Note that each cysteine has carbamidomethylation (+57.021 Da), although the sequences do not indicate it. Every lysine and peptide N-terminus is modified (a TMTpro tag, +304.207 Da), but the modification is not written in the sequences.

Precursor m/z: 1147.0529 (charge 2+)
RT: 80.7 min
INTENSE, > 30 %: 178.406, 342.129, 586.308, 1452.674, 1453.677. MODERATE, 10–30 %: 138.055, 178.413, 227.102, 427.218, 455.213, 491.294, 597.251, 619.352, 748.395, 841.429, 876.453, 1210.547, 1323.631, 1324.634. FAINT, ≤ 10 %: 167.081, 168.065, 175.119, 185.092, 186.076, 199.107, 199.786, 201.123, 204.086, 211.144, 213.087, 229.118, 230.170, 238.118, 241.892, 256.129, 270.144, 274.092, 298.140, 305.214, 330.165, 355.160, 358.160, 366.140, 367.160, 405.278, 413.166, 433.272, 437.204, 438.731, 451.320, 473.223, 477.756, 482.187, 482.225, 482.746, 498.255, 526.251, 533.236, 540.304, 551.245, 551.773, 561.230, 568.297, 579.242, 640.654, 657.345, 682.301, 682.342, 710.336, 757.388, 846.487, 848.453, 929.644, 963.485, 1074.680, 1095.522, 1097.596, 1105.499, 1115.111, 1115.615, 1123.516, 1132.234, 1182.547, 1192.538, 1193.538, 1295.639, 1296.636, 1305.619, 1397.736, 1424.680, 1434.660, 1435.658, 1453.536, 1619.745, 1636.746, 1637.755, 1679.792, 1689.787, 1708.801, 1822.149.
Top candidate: WQEQSCSLEPSAPEDLL
ID confidence: confident, 99%
Mods: only the fixed ones
Calculated mass: 2292.0905 Da
Share of listed intensity explained: 62%
Bond coverage: 11 of 16
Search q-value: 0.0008
From protein: Paladin (PALD1, Q9ULE6)
Residues: 840-856
Species: Homo sapiens
Precursor neutral mass: 2292.091 Da
Annotated peaks: [(238.118, "int. PSA-H2O"), (256.129, "int. PSA"), (298.140, "int. APE"), (305.214, "cleaved tag"), (330.165, "int. SLE"), (342.129, "int. PED"), (358.160, "int. EDL"), (413.166, "int. APED"), (427.218, "int. SLEP"), (455.213, "int. PEDL"), (482.225, "int. PSAPE"), (491.294, "b1"), (568.297, "y5-H2O"), (586.308, "y5"), (597.251, "int. PSAPED"), (619.352, "b2"), (657.345, "y6"), (748.395, "b3"), (841.429, "y8"), (848.453, "a4"), (876.453, "b4"), (963.485, "b5"), (1095.522, "a6"), (1105.499, "b6-H2O"), (1123.516, "b6"), (1182.547, "a7"), (1192.538, "b7-H2O"), (1193.538, "b7-H2O isotope"), (1210.547, "b7"), (1295.639, "a8"), (1296.636, "a8 isotope"), (1305.619, "b8-H2O"), (1323.631, "b8"), (1324.634, "b8 isotope"), (1424.680, "a9"), (1434.660, "b9-H2O"), (1435.658, "b9-NH3"), (1452.674, "b9"), (1453.677, "b9 isotope"), (1619.745, "b11-NH3"), (1636.746, "b11"), (1689.787, "b12-H2O")]

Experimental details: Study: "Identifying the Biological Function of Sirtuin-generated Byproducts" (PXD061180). Species: Homo sapiens. Recorded for this sample: strain: HCT116; material: cell lysate; extract: soluble fraction after 48-58 °C heat gradient; multiplexed treatments: water control, O-acetyl-ADP-ribose, ADP-ribose, nicotinamide, NAD, AMP (1 mM each). The protease here was trypsin. Instrument: Orbitrap Fusion Lumos, HCD.